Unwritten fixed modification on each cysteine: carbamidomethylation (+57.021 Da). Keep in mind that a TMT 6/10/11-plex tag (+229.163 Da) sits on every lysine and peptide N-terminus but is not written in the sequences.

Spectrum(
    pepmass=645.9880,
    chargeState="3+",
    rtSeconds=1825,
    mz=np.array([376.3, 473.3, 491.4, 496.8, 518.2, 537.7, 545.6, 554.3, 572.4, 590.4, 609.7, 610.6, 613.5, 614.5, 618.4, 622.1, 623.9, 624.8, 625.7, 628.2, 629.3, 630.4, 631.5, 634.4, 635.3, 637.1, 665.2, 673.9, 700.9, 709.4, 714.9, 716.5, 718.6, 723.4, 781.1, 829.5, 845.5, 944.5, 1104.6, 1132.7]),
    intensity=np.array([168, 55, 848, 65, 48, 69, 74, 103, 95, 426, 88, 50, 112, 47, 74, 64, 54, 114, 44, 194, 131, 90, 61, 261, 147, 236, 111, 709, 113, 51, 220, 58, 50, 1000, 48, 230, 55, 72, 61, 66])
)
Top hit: GEENGIDCNQVDK
Confidence: 0.99
Chemical formula: C73[13C]8H132N20[15N]2O30S
Calculated mass: 1934.9410 Da
Mass error: +0.6 ppm
Matched intensity: 62%
Protein match: Ubiquitin-associated protein 2 (UBAP2, Q5T6F2)
Protein's organism: Homo sapiens
Fragment matches: y1 376.3, y2-H2O 473.3, y2 491.4, y6^2 496.8, y7^2 554.3, y3-H2O 572.4, y3 590.4, b9^2 609.7, b10^2 673.9, b5 716.5, y4 718.6, b11^2 723.4, b12^2 781.1, b6 829.5, b7 944.5, b8 1104.6

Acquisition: Species sampled: Homo sapiens. enzyme=trypsin. Fragmentation: CID; instrument: Orbitrap Fusion Lumos. Low-resolution MS/MS; allow 0.5 m/z on fragment masses.